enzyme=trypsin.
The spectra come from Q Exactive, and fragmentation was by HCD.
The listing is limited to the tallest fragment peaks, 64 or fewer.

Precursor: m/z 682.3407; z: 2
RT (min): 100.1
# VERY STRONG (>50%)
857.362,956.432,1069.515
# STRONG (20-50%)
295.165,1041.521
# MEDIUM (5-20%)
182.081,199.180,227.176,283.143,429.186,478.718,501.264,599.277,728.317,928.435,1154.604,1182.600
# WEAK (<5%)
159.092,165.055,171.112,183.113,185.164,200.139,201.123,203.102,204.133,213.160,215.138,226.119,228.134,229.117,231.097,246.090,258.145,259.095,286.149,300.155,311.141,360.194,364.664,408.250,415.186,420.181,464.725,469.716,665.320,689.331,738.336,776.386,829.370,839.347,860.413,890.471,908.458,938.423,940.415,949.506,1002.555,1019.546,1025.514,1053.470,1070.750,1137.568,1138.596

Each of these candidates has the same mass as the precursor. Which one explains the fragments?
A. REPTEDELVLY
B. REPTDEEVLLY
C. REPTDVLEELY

Candidate B: REPTDEEVLLY. Totals of matched b and y ions: 9 for A, 13 for B and 6 for C.

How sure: secure, 99%
Peak assignments:
182.081 y1+
185.164 int(VL-CO)
199.180 int(LL-CO)
201.123 int(EV-CO)
213.160 int(VL)
227.176 int(LL)
229.117 int(EV)
231.097 int(EE-CO)
259.095 int(EE)
286.149 b2+
295.165 y2+
364.664 b6++
408.250 y3+
420.181 b7-H2O++
429.186 b7++
469.716 b8-H2O++
478.718 b8++
599.277 b5+
728.317 b6+
829.370 a7+
839.347 b7-H2O+
857.362 b7+
928.435 a8+
938.423 b8-H2O+
956.432 b8+
1041.521 a9+
1069.515 b9+
1154.604 a10+
1182.600 b10+